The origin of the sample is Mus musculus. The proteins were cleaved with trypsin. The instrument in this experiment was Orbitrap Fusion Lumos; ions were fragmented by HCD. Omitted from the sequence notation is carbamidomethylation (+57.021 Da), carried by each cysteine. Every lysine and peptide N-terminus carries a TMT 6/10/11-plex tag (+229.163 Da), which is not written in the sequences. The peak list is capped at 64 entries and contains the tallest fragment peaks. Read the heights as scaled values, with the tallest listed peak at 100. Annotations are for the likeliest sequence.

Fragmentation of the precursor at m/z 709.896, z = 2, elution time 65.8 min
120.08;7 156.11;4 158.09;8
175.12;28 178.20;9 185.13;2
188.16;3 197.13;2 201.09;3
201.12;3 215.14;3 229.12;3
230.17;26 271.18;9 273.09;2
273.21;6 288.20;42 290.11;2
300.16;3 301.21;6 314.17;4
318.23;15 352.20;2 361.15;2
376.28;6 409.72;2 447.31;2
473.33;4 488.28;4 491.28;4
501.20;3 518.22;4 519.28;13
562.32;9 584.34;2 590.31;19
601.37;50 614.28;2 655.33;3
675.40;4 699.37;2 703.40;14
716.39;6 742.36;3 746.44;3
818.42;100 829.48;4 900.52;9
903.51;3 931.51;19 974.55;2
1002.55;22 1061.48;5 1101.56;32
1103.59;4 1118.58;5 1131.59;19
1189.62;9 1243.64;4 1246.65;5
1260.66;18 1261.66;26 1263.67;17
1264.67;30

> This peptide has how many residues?
10 residues.

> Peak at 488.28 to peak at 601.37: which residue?
For a gap of 113.09, the match is leucine or isoleucine (L/I), with residue mass 113.08.

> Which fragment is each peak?
y1 = 175.12, y2 = 288.20, y4 = 488.28, y5 = 601.37, y6 = 716.39, y7 = 829.48, y8 = 900.52, y9 = 1118.58, b1 = 301.21, b2 = 519.28, b3 = 590.31, b4 = 703.40, b5 = 818.42, b6 = 931.51, b7 = 1002.55, b8 = 1131.59, y1-NH3 = 158.09, y2-NH3 = 271.18, y5-NH3 = 584.34, y6-NH3 = 699.37, y9-NH3 = 1101.56, a1 = 273.21, a2 = 491.28, a3 = 562.32, a4 = 675.40, a6 = 903.51, a7 = 974.55, a8 = 1103.59, AL internal = 185.13, AE internal = 201.09, LD-CO internal = 201.12, LD internal = 229.12, W(diox)A internal = 290.11, ALD internal = 300.16, IAE internal = 314.17, W(diox)ALD internal = 518.22, intact tag = 230.17

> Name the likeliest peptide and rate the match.
AW(diox)ALDIAELR
Confidence in the match: fairly confident, 90%

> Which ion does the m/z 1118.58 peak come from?
The signal at m/z 1118.58 is annotated y9: the last 9 residues (WALDIAELR), charge 1+.